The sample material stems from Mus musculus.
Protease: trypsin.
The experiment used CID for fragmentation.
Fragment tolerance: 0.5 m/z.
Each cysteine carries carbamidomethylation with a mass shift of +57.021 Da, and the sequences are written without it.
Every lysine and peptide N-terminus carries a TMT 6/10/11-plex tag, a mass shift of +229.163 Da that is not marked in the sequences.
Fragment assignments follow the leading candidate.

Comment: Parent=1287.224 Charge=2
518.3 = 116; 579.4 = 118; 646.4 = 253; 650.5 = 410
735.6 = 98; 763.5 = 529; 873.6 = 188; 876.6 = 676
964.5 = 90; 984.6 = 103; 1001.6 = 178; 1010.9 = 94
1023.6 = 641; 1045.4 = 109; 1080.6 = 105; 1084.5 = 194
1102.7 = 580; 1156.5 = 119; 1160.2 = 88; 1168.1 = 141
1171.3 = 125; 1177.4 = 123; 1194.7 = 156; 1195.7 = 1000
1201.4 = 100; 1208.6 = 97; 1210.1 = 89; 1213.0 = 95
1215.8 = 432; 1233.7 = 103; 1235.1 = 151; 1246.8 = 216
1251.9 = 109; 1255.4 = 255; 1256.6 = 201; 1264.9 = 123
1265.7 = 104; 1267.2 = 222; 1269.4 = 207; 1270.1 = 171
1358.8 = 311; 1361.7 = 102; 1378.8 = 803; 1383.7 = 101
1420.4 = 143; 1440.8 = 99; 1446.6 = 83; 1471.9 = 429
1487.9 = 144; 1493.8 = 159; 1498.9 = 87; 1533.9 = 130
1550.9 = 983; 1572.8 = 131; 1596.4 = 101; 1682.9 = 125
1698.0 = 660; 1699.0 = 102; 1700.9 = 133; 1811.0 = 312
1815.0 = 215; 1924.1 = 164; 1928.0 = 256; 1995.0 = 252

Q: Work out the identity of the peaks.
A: 518.3 -> y3; 646.4 -> y4; 873.6 -> y6; 1001.6 -> y7; 1102.7 -> y8; 1215.8 -> y9; 1378.8 -> y10; 1493.8 -> y11; 1550.9 -> y12; 1698.0 -> y13; 1811.0 -> y14; 1924.1 -> y15; 1995.0 -> y16; 579.4 -> b3; 650.5 -> b4; 763.5 -> b5; 876.6 -> b6; 1023.6 -> b7; 1080.6 -> b8; 1195.7 -> b9; 1358.8 -> b10; 1471.9 -> b11; 1572.8 -> b12; 1700.9 -> b13; 1815.0 -> b14; 1928.0 -> b15; 984.6 -> y7-NH3; 1533.9 -> y12-NH3; 1682.9 -> b13-H2O; 735.6 -> a5; 1699.0 -> y13+i

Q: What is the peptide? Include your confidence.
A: VSYALLFGDYLTQNIQAAK [0.99]

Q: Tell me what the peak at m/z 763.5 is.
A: m/z 763.5 is due to b5, that is, the first 5 residues (VSYAL), charge 1+.

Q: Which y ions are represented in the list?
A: y3, y4, y6, y7, y8, y9, y10, y11, y12, y13, y14, y15 and y16.

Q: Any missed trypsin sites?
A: No.

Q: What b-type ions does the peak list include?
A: b3, b4, b5, b6, b7, b8, b9, b10, b11, b12, b13, b14 and b15.